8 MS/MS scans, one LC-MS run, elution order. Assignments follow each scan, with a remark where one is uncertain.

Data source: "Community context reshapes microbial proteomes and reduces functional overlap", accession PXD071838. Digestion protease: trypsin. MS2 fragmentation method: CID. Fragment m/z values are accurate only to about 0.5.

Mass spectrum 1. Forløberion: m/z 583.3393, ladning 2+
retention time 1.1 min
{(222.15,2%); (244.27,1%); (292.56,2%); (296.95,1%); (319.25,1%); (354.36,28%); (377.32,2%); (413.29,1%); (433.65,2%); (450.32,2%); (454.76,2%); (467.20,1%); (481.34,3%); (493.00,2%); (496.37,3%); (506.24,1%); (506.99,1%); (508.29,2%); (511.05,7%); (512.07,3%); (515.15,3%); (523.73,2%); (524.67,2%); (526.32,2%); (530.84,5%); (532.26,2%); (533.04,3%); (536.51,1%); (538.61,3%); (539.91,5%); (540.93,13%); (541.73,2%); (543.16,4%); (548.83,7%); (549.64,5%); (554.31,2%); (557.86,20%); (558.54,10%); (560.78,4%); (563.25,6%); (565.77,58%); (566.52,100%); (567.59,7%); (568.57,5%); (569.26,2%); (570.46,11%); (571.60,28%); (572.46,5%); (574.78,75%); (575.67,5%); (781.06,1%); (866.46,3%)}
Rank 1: no reliable match
Neutral mass: 1164.664 Da

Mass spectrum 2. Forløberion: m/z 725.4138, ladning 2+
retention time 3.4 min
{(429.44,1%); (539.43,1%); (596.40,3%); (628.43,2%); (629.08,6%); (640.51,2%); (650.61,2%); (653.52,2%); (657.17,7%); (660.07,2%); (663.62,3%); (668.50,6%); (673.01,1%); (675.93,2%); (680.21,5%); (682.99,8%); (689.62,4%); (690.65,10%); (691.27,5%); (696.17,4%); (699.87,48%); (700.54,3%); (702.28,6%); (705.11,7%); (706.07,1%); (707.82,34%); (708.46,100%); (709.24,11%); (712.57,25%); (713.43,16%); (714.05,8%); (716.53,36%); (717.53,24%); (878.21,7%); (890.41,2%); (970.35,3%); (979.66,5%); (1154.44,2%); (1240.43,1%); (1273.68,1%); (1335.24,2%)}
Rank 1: none found
Neutral mass: 1448.813 Da

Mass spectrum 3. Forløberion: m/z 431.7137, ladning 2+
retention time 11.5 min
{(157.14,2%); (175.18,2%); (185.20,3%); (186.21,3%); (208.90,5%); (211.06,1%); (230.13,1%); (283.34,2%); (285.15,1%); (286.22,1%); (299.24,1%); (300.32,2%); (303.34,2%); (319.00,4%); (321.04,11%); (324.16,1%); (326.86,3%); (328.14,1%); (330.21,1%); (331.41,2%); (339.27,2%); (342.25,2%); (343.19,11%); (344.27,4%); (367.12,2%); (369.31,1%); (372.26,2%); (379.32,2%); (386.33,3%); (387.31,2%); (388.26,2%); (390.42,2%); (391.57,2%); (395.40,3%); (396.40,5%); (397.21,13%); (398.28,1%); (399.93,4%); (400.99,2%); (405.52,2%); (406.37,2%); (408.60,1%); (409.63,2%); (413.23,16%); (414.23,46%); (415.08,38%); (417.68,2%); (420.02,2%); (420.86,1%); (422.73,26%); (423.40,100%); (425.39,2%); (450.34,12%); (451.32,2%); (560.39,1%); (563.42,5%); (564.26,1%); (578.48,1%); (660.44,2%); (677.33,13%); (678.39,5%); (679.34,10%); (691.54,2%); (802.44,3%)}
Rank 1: ANNLM[+15.9949]QR
ID confidence: 90%
Mass error: +0.2 ppm; Organism: Butyrivibrio fibrisolvens; Neutral mass: 861.413 Da; Order not shown by the fragments: A1-N2
Fragment annotation:
157.14,y1-H2O
175.18,y1
186.21,b2
303.34,y2
339.27,y5^2
395.40,b4-H2O
413.23,b4
422.73,precursor-H2O^2
450.34,y3
451.32,y3 iso1
563.42,y4
564.26,y4 iso1
677.33,y5
678.39,y5 iso1

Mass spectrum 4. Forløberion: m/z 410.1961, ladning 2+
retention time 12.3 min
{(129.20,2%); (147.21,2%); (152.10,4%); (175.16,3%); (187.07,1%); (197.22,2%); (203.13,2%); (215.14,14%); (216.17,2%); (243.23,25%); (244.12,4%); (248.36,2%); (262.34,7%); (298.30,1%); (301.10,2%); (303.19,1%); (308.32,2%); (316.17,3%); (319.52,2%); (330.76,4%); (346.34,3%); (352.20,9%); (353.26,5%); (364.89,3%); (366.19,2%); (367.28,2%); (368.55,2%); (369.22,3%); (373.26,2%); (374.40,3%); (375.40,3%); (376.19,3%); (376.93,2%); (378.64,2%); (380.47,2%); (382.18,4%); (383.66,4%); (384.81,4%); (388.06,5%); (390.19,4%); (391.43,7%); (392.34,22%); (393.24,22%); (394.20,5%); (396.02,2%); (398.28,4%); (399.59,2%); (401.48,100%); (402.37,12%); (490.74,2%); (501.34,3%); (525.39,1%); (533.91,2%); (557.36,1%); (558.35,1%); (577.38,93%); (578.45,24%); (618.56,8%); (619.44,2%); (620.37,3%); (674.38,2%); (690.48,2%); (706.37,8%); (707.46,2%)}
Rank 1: unassigned
Neutral mass: 818.378 Da

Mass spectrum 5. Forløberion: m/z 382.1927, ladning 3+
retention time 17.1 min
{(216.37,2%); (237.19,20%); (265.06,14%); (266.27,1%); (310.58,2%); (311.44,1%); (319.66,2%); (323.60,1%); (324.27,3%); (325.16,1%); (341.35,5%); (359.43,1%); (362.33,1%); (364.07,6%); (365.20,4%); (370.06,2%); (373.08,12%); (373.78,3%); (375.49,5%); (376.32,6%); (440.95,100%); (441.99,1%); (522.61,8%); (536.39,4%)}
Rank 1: TYIEQHPEK
ID confidence: 70%
Neutral mass: 1143.556 Da
Fragment annotation:
237.19,a2
265.06,b2
373.08,y3
440.95,y7^2
522.61,y8^2

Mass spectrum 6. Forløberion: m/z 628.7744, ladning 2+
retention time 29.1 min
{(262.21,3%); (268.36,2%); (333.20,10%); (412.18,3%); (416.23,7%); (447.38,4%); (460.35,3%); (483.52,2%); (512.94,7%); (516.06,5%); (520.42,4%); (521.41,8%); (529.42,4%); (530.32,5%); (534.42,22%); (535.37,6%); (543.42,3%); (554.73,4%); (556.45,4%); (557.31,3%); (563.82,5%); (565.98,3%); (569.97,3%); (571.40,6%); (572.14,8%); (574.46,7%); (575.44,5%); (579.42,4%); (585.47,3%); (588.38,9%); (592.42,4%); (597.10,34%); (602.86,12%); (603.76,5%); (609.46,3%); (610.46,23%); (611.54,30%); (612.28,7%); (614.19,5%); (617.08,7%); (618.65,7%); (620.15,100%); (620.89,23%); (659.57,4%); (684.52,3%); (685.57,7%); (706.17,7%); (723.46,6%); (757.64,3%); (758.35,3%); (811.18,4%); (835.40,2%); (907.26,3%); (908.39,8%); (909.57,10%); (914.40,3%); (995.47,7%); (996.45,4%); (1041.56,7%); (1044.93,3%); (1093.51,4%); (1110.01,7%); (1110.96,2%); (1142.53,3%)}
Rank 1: M[+15.9949]NSM[+15.9949]NISNWK
ID confidence: 85%
Mass error: +1.4 ppm; Organism: Butyrivibrio fibrisolvens; Neutral mass: 1255.534 Da; Order not shown by the fragments: M1-N2, M4-N5, W9-K10
Fragment annotation:
262.21,b2
333.20,y2
447.38,y3
534.42,y4
535.37,y4 iso1
610.46,b5
620.15,precursor-H2O^2
706.17,b6-NH3
723.46,b6
907.26,b8-NH3
908.39,y7
995.47,y8
996.45,y8 iso1
1093.51,b9-NH3

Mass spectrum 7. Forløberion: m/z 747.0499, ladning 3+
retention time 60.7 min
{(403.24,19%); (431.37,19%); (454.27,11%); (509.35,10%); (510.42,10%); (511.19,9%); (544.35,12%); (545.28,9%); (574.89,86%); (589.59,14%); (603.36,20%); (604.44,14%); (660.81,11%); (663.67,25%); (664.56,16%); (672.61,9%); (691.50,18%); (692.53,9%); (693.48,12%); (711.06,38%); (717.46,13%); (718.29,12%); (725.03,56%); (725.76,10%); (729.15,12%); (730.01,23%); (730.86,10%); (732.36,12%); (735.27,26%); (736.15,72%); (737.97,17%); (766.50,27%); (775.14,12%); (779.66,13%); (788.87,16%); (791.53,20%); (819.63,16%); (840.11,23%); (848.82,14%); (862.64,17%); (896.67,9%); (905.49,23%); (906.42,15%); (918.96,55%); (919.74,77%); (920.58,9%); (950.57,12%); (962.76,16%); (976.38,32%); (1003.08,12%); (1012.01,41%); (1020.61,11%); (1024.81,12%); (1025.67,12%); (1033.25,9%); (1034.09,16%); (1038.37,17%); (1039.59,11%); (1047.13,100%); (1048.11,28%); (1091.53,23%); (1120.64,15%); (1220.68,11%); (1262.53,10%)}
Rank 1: none found
Neutral mass: 2238.128 Da

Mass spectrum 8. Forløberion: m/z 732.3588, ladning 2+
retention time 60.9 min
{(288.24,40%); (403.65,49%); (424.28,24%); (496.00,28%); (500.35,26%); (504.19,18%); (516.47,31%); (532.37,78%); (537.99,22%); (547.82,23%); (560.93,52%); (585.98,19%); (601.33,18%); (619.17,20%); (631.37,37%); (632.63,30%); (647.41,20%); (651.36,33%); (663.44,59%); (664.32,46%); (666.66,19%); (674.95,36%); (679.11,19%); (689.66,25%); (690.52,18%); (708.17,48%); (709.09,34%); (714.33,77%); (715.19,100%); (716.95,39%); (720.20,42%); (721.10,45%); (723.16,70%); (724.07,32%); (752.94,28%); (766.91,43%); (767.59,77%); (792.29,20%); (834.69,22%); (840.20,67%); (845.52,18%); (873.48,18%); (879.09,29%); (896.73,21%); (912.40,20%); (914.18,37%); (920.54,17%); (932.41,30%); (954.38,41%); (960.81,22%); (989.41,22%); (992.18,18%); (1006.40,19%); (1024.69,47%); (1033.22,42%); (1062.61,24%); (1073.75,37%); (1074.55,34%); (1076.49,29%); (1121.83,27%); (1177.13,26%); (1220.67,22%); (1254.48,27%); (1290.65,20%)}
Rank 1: DQM[+15.9949]LDITVEDIR
ID confidence: 95%
Mass error: +3.9 ppm; Organism: Butyrivibrio fibrisolvens; Neutral mass: 1462.703 Da; Order not shown by the fragments: I6-T7, E9-D10, I11-R12
Fragment annotation:
288.24,y2
504.19,b4
532.37,y4
601.33,b5-H2O
619.17,b5
631.37,y5
674.95,y11^2
723.16,precursor-H2O^2
845.52,y7
932.41,b8
960.81,y8
1073.75,y9
1220.67,y10